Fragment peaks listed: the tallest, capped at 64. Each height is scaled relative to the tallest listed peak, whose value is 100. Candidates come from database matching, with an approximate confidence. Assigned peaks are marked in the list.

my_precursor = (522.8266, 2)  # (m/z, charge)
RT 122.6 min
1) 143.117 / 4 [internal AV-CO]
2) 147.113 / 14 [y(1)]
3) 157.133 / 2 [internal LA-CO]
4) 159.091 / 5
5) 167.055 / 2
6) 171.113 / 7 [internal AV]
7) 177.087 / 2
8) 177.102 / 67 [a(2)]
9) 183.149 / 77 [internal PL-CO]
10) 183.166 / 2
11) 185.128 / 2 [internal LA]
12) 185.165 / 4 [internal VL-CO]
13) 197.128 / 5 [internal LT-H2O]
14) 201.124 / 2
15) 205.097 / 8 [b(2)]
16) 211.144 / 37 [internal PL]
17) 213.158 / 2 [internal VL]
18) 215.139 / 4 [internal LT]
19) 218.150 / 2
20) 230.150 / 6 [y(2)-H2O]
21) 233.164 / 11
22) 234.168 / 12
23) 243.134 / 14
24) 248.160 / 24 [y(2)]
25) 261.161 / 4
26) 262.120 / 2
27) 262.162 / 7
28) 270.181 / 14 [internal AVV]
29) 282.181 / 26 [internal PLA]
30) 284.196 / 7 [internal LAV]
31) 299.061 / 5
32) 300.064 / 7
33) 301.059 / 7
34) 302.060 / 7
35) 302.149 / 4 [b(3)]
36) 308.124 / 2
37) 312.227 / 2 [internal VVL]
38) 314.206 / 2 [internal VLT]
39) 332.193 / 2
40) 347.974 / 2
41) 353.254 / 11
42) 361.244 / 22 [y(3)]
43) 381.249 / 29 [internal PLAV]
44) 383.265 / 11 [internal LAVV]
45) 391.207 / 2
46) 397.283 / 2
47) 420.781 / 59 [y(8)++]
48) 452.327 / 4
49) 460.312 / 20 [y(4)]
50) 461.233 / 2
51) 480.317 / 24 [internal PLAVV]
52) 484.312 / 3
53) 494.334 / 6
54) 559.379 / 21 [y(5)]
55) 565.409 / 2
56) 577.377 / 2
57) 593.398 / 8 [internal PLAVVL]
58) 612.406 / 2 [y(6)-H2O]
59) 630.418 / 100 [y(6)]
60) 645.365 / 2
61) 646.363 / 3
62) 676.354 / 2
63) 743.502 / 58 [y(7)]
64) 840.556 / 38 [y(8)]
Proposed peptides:
#1 GFPLAVVLTK [99%]
PTMs: none
Theoretical neutral mass: 1043.6379 Da
Precursor mass error: +0.7 ppm
Explained intensity: 84%
Protein's organism: Bdellovibrio bacteriovorus
Precursor neutral mass: 1043.639 Da
Order taken from the database: G1-F2

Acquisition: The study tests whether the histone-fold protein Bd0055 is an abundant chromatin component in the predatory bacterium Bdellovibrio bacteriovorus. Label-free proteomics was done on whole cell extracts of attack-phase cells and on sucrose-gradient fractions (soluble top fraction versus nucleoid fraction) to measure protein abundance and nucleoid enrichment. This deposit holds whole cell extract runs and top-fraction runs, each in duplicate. Conditions of this sample: organism: Bdellovibrio bacteriovorus; material: cells; extract: whole cell extract; method: Q Exactive, HCD, 120 min gradient. The protease here was trypsin. Fragmentation technique: HCD.